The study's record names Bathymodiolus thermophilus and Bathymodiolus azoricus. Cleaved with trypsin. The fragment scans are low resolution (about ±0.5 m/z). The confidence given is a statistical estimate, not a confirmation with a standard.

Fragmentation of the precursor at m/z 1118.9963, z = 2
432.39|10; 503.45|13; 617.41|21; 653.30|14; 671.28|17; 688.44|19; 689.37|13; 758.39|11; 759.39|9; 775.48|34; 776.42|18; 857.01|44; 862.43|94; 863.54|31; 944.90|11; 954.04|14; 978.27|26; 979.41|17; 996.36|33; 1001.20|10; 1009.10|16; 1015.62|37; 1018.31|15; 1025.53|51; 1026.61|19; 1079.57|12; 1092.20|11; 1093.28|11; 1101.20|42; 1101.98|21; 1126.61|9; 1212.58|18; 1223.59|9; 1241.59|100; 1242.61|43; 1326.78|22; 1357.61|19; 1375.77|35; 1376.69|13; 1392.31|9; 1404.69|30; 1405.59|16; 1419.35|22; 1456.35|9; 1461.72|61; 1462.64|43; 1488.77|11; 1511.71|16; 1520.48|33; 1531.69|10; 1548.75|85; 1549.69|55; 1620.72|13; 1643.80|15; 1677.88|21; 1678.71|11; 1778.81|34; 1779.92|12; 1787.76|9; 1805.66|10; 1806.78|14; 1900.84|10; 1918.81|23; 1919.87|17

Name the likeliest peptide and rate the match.
1. DSQQTESGYDTYSSANALTAK 0.99

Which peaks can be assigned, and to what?
y4 432.39
y5 503.45
y6 617.41
b6-H2O 671.28
y7 688.44
y8-NH3 or b7-H2O 758.39
y8 775.48
y9 862.43
y9 M+1 863.54
y18++ 954.04
b9 996.36
y19-H2O++ 1009.10
y10 1025.53
y10 M+1 1026.61
y11 1126.61
b11 1212.58
y12-H2O 1223.59
y12 1241.59
y12 M+1 1242.61
b12-H2O 1357.61
y13 1404.69
y13 M+1 1405.59
y14 1461.72
y15-NH3 or b14-H2O 1531.69
y15 1548.75
b15 1620.72
y16 1677.88
y16 M+1 1678.71
y17 1778.81
y17 M+1 1779.92
b17-H2O 1787.76
b17 1805.66
b18-H2O 1900.84
b18 1918.81
b18 M+1 1919.87

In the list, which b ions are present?
b9, b11, b15, b17 and b18.

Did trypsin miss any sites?
No missed cleavages.